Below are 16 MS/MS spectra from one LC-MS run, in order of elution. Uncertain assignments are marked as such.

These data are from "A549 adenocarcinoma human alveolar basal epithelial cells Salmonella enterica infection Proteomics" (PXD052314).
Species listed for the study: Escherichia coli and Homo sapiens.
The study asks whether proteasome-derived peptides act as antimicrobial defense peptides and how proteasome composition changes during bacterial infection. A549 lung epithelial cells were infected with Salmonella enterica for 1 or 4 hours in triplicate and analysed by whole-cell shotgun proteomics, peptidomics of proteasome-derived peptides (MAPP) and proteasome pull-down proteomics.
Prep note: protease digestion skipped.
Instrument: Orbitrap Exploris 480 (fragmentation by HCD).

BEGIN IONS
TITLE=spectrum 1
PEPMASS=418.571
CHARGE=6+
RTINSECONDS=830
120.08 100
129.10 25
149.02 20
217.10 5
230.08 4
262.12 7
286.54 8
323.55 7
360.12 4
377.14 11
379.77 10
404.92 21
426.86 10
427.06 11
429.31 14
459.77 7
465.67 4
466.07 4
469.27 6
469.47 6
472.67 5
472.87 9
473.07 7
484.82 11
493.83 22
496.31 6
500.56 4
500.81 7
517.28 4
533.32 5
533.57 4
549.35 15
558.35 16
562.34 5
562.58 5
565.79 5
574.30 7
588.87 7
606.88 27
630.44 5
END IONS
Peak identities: 120.08 (immonium F); 230.08 (int(ND)); 262.12 (b2+); 286.54 (y7+++); 360.12 (b3-NH3+); 377.14 (b3+); 379.77 (y6++); 404.92 (y10+++); 429.31 (y7++); 484.82 (y8-H2O++); 493.83 (y8++); 549.35 (y9-H2O++); 558.35 (y9++); 606.88 (y10++); 630.44 (y5+)
Leading candidate: FNDMKVRKSSTPEEVKKRKKA
Reliability: 0.90

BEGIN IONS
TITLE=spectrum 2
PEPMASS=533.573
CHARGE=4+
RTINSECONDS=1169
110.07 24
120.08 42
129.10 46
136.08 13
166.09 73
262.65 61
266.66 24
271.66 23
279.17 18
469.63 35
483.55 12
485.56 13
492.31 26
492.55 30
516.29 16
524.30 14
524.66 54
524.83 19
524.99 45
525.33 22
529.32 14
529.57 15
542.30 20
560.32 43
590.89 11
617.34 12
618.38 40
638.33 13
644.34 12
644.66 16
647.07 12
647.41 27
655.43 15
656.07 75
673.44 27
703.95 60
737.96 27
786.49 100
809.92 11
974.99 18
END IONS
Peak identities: 120.08 (immonium F); 166.09 (y1+); 271.66 (b5-H2O++); 279.17 (y2+); 492.31 (y12+++); 524.66 (y13+++); 529.32 (prec-NH3++++); 529.57 (prec-NH3++++ isotope); 542.30 (b5-H2O+); 560.32 (b5+); 618.38 (b16+++); 656.07 (b17+++); 673.44 (y11++); 737.96 (y12++); 786.49 (y13++)
Leading candidate: RKSSTPEEVKKRKKAVLF
Reliability: 0.90

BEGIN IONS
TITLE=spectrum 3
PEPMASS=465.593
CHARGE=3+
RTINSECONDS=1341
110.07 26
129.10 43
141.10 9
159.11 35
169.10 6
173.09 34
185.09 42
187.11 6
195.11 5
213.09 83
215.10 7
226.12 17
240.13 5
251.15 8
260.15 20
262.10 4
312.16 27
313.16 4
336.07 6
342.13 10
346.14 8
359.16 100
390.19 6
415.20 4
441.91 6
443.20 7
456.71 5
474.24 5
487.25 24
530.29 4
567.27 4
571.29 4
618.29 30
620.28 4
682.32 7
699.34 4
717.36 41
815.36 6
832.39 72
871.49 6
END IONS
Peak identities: 141.10 (a2+); 169.10 (b2+); 240.13 (b3+); 441.91 (y14+++); 871.49 (y8+)
Leading candidate: APAAAAAPAKVEAKE
Reliability: 0.60
Likely interfering peptide: PDVMKPQD (2+, m/z 465.22): 213.09 (b2+); 262.10 (y2+); 312.16 (b3+); 359.16 (y3+); 443.20 (b4+); 487.25 (y4+); 571.29 (b5+); 618.29 (y5+); 717.36 (y6+); 832.39 (y7+)

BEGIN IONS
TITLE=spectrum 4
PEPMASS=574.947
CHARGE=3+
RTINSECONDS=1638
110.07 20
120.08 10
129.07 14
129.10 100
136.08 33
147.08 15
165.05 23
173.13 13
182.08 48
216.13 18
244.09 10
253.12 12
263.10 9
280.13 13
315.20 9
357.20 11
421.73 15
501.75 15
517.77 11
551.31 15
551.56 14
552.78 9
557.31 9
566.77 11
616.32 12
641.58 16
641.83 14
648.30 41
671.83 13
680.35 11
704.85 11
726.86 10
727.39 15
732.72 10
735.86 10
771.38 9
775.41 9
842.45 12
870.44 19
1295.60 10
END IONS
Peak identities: 129.07 (b2+); 136.08 (immonium Y); 182.08 (y1+); 244.09 (b3+); 253.12 (y2+); 671.83 (b13++); 726.86 (b14-H2O++); 735.86 (b14++); 771.38 (b15++)
Leading candidate: AGDDKKGIVDQSQQAY
Reliability: 0.90

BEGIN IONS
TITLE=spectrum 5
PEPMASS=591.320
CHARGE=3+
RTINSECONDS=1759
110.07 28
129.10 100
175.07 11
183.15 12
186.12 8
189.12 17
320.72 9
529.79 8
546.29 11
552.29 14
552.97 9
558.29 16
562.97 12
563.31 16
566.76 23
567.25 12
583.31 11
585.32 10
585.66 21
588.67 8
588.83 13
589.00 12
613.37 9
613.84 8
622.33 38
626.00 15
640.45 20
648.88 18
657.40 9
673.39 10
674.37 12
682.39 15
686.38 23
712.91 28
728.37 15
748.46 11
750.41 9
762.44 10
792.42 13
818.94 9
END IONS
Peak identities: 175.07 (a2+); 189.12 (y2+); 320.72 (y6++); 566.76 (b10++); 585.32 (prec-H2O+++); 640.45 (y6+); 728.37 (b13++); 792.42 (b14++); 818.94 (b15-H2O++)
Leading candidate: DSEDKDKEGKPLLKAV
Reliability: 0.60

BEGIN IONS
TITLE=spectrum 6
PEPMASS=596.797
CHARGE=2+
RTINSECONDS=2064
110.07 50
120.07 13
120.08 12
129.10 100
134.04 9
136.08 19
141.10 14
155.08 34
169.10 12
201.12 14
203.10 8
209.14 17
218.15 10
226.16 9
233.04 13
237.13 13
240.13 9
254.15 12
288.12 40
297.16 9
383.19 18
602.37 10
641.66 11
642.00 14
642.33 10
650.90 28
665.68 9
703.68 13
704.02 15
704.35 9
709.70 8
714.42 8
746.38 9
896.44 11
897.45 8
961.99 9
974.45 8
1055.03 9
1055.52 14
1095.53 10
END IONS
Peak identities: 136.08 (immonium Y); 141.10 (a2+); 169.10 (b2+); 201.12 (y2-NH3+); 218.15 (y2+); 297.16 (b3+); 896.44 (y8+); 1095.53 (y10+)
Leading candidate: PAQYDASELKA
Reliability: 0.90

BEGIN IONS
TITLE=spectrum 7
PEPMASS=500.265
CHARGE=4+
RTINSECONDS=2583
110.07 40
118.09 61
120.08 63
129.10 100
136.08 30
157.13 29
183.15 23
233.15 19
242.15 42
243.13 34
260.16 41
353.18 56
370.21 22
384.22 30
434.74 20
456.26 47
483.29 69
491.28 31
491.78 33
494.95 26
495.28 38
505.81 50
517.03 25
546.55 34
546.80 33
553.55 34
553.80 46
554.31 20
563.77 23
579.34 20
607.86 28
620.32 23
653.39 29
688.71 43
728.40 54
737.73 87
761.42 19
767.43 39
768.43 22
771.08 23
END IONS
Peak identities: 110.07 (immonium H); 120.08 (immonium F); 136.08 (immonium Y); 434.74 (b7++); 456.26 (b4+)
Leading candidate: ARLDHKFDLM(+15.99)YAKRAF
Reliability: 0.60

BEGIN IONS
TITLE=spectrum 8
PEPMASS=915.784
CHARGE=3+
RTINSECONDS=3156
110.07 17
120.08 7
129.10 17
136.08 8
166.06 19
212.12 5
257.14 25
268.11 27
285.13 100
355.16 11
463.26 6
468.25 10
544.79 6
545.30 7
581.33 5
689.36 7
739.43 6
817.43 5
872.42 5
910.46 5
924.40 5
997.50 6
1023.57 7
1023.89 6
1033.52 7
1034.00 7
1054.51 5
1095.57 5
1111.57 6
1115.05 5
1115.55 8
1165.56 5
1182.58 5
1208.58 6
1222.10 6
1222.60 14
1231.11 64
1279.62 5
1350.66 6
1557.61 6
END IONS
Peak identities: 110.07 (immonium H); 120.08 (immonium F); 136.08 (immonium Y); 257.14 (a2+); 285.13 (b2+); 355.16 (int(PEQ)); 468.25 (int(PEQL)); 581.33 (int(PEQLI)); 817.43 (y7+); 997.50 (y18++); 1182.58 (y21++); 1208.58 (y10+); 1222.10 (y22-H2O++); 1222.60 (y22-NH3++); 1231.11 (y22++); 1279.62 (y11+); 1350.66 (y12+)
Leading candidate: FHPEQLITGKEDAANNYARGHYTI
Reliability: 0.90

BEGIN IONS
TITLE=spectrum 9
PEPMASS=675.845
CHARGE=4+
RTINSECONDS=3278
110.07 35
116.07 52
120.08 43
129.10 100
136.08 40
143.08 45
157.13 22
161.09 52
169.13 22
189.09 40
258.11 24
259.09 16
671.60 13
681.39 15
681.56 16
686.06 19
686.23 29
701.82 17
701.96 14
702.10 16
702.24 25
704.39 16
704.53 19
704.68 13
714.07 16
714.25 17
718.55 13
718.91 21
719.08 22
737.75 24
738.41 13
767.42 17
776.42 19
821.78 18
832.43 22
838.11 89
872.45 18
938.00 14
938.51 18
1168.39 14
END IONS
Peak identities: 110.07 (immonium H); 120.08 (immonium F); 161.09 (a2+); 189.09 (b2+); 671.60 (prec-NH3++++); 767.42 (y12++); 838.11 (y21+++); 872.45 (y14-H2O++); 938.00 (y15++); 938.51 (y15++ isotope)
Leading candidate: STGEDAHKLIDFLKLKRNQQEDD
Reliability: 0.60

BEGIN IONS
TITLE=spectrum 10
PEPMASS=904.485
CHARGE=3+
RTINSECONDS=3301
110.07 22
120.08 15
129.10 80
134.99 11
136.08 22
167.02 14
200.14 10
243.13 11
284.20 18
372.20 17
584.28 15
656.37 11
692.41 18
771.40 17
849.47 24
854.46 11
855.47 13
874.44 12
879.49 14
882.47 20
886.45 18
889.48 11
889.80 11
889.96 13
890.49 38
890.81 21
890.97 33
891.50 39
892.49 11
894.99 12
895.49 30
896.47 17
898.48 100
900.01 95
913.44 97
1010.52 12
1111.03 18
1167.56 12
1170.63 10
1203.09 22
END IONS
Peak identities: 120.08 (immonium F); 243.13 (int(IE)); 372.20 (b3+); 584.28 (b5+); 692.41 (y5+); 891.50 (y15-NH3++); 896.47 (b16++); 898.48 (prec-H2O+++); 900.01 (y15++); 913.44 (b8+); 1010.52 (b18++); 1170.63 (y20++)
Leading candidate: TNRPDTLDPALMRPGRLDRKIEF
Reliability: 0.60

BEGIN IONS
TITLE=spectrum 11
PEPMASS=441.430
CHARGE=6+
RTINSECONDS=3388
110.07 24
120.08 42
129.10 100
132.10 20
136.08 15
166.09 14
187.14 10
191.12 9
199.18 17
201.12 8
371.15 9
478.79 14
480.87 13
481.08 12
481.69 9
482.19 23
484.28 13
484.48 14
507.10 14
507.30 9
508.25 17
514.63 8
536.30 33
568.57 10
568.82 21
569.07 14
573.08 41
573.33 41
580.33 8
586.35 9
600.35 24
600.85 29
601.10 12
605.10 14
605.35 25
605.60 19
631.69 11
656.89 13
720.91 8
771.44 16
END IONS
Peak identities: 110.07 (immonium H); 199.18 (a2+); 478.79 (y9++); 514.63 (y14+++); 536.30 (y10++); 600.35 (y11++); 600.85 (y11++ isotope); 631.69 (y17+++); 656.89 (y12++); 771.44 (y14++)
Leading candidate: LIKGPNKHTLTQIKDAVRDGLRAV
Reliability: 0.90

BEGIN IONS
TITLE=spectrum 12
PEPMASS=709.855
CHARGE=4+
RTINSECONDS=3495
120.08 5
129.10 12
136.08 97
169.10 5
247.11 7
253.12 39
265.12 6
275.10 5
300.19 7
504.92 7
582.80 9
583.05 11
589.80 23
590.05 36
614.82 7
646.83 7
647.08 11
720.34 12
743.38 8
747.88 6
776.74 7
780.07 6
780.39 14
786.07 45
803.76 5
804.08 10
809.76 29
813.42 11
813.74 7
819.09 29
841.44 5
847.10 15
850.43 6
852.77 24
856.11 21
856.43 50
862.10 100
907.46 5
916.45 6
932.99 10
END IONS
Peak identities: 120.08 (immonium F); 136.08 (immonium Y); 253.12 (y2+); 504.92 (b12+++); 720.34 (b5+); 743.38 (b18+++); 747.88 (b12-H2O++); 786.07 (b19+++); 819.09 (b20+++); 862.10 (b21+++); 916.45 (b22+++)
Leading candidate: (+42.01)-SRRYDSRTTIFSPEGRLYQVEYA
Reliability: 0.90

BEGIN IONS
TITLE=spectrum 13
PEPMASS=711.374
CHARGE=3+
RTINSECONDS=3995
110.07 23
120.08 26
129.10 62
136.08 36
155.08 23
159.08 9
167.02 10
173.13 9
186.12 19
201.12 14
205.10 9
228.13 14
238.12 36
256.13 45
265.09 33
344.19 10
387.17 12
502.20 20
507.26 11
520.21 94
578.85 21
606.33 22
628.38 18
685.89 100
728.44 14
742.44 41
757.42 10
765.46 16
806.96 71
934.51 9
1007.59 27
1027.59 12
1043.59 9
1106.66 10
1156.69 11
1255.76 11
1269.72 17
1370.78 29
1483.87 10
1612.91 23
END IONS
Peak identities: 136.08 (immonium Y); 155.08 (int(PG)); 159.08 (b2+); 186.12 (int(GK)); 238.12 (int(PGT-H2O)); 256.13 (int(PGT)); 265.09 (y2+); 344.19 (b4+); 387.17 (int(PGTM)); 502.20 (y5-H2O+); 507.26 (b5+); 520.21 (y5+); 578.85 (b11++); 606.33 (b6+); 628.38 (b12++); 685.89 (b13++); 742.44 (b14++); 806.96 (b15++); 1043.59 (b10+); 1156.69 (b11+); 1255.76 (b12+); 1370.78 (b13+); 1483.87 (b14+); 1612.91 (b15+)
Leading candidate: TGGKYVPRAILVDLEPGTMD
Reliability: 0.99

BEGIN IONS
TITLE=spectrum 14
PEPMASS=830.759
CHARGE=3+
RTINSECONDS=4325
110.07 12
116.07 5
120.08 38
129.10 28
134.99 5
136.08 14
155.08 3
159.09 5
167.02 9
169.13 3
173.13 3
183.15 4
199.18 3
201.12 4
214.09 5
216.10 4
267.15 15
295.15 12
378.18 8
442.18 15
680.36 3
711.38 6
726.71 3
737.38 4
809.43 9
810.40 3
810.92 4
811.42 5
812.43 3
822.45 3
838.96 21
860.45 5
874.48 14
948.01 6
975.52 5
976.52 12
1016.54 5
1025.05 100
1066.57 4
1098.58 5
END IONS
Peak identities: 120.08 (immonium F); 136.08 (immonium Y); 155.08 (int(PG)); 201.12 (y2-H2O+); 216.10 (int(SQ)); 267.15 (a2+); 295.15 (b2+); 378.18 (b3-CH4SO+); 442.18 (b3+); 809.43 (prec-CH4SO+++); 838.96 (y15++); 874.48 (y16++); 948.01 (y17++); 976.52 (y18++); 1016.54 (y19-NH3++); 1025.05 (y19++); 1066.57 (y20-CH4SO++); 1098.58 (y20++)
Leading candidate: FFM(+15.99)PGFAPLTSRGSQQYRALTV
Reliability: 0.90

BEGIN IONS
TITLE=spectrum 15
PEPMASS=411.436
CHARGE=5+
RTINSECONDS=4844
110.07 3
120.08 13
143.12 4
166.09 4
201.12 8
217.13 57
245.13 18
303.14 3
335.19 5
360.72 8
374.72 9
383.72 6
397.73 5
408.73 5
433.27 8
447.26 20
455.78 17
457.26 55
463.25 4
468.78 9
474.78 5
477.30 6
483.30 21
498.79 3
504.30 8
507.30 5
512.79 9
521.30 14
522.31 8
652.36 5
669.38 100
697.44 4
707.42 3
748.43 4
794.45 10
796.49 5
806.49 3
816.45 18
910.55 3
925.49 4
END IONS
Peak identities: 110.07 (immonium H); 120.08 (immonium F); 166.09 (y1+); 201.12 (a2+); 217.13 (int(PF-CO)); 245.13 (int(PF)); 303.14 (y2+); 335.19 (y5++); 408.73 (y6++); 447.26 (b8-NH3++); 455.78 (b8++); 457.26 (y7++); 504.30 (int(PRLH)); 512.79 (b9-NH3++); 521.30 (b9++); 652.36 (y5-NH3+); 669.38 (y5+); 697.44 (b6+); 748.43 (int(PFPRLH)); 816.45 (y6+); 910.55 (b8+)
Leading candidate: DLRKLAVNMVPFPRLHF
Reliability: 0.99

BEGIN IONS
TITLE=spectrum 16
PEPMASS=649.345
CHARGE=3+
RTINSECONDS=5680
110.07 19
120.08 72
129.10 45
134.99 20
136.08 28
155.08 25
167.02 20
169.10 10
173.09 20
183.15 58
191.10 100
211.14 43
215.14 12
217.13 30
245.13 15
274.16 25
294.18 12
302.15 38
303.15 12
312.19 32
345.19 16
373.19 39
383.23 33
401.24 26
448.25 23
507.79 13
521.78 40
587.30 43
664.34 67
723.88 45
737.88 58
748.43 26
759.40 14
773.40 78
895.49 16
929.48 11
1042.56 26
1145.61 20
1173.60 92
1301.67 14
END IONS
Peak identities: 110.07 (immonium H); 120.08 (immonium F); 155.08 (int(PG)); 169.10 (int(AP)); 173.09 (y2-H2O+); 183.15 (int(PL-CO)); 191.10 (y2+); 211.14 (int(PL)); 215.14 (int(LT)); 217.13 (a2+); 245.13 (b2+); 294.18 (int(PLT-H2O)); 302.15 (int(PGF)); 312.19 (int(PLT)); 373.19 (int(PGFA)); 383.23 (y4-H2O+); 401.24 (y4+); 448.25 (b7++); 521.78 (b8++); 587.30 (b9++); 664.34 (b11++); 737.88 (b12++); 748.43 (b6+); 773.40 (b13++); 895.49 (b7+); 1042.56 (b8+); 1145.61 (a9+); 1173.60 (b9+)
Leading candidate: PFPRLHFFMPGFAPLTA
Reliability: 0.99